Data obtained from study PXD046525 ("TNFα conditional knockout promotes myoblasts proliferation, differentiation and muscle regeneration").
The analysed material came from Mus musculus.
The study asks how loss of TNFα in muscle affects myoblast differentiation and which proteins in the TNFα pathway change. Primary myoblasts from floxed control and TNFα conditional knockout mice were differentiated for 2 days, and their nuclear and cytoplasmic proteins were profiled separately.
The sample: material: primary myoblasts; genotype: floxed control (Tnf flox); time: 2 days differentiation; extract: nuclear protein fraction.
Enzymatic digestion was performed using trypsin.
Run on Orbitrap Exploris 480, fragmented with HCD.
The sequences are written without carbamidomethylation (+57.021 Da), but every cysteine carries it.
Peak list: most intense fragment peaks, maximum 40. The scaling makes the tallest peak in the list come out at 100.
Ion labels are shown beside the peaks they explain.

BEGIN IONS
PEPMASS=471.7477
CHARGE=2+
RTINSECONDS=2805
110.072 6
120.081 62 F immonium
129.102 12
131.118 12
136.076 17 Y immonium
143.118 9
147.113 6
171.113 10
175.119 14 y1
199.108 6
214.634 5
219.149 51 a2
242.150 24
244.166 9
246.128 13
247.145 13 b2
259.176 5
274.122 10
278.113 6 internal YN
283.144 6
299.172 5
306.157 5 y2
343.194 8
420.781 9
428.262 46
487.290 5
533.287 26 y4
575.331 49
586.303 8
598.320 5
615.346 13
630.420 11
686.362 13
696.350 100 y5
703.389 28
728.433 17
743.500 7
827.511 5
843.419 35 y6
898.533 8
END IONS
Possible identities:
- VFYNIMR (prob. 98%)
Matched intensity: 47%
Protein match: Epoxide hydrolase 1 (Ephx1, Q9D379)
Protein positions: 289-295